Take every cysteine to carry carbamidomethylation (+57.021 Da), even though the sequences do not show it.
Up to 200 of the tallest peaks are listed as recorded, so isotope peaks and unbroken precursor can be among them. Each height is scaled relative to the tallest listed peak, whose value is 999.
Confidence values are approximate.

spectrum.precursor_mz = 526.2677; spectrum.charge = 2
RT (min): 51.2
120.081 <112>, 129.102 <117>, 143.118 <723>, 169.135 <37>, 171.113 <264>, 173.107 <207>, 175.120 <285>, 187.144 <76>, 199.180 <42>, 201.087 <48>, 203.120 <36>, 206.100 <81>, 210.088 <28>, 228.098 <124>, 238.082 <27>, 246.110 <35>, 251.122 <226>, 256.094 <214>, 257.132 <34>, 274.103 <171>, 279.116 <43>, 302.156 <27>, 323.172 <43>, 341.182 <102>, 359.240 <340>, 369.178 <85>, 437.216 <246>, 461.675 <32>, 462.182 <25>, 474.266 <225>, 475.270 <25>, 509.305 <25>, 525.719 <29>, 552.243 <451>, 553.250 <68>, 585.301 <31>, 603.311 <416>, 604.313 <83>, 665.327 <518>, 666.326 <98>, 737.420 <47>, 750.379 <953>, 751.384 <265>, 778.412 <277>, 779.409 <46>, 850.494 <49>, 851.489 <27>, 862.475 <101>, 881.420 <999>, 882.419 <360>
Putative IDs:
#1 AVMFEDLAR, probability 99%
Modified residues: none
Molecular formula: C46H74N12O14S
Matched intensity: 60%
From protein: Hydrolase, haloacid dehalogenase-like family (BruAb2_0966, Q576T7)
Location: 170-178
Measured neutral mass: 1050.521 Da
Assigned peaks: 120.081 F immonium, 143.118 a(2), 171.113 b(2), 175.120 y(1), 251.122 internal-MF-CO, 279.116 internal-MF, 302.156 b(3), 359.240 y(3), 474.266 y(4), 475.270 y(4) 13C, 585.301 y(5)-H2O, 603.311 y(5), 604.313 y(5) 13C, 750.379 y(6), 751.384 y(6) 13C, 881.420 y(7), 882.419 y(7) 13C

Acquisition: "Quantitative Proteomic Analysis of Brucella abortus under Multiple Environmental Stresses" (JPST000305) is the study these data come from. organism=Brucella abortus. Sample conditions: strain: 104-M; material: cells. Peptides were generated by digestion with trypsin. Instrument = Q Exactive.